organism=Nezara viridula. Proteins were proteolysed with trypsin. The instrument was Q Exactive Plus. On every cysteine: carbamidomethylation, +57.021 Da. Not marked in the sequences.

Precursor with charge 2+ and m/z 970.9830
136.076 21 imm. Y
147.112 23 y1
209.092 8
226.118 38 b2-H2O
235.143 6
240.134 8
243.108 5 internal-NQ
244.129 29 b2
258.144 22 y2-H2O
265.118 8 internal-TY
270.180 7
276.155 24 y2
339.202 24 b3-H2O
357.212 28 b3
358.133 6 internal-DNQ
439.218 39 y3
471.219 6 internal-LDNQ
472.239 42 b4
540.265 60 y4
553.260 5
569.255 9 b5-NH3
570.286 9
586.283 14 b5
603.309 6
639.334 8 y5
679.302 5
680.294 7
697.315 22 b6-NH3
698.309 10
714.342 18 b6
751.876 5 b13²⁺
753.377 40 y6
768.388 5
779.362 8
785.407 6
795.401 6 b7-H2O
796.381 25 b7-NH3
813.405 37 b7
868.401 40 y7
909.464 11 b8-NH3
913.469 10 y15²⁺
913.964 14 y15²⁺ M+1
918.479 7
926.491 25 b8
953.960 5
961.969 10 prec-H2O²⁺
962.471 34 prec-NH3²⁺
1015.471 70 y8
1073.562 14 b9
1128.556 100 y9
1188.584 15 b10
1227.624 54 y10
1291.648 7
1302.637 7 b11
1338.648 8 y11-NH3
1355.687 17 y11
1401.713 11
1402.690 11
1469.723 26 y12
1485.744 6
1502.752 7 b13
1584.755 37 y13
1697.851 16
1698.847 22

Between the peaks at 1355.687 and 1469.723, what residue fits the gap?
For a gap of 114.036, the match is asparagine (N), with residue mass 114.043.

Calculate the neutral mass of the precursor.
Mass (neutral) 1939.951 Da, computed as (m/z − 1.00728) × 2.

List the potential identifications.
DKLDNQVLFDNVTYEK
Probability: 99%

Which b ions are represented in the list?
b2, b3, b4, b5, b6, b7, b8, b9, b10, b11 and b13.

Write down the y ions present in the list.
y1, y2, y3, y4, y5, y6, y7, y8, y9, y10, y11, y12, y13 and y15.

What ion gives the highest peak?
The ion observed at m/z 1128.556 is y9. It represents the last 9 residues (LFDNVTYEK), charge 1+.

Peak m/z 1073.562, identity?
m/z 1073.562 is identified as b9, representing the first 9 residues (DKLDNQVLF), charge 1+.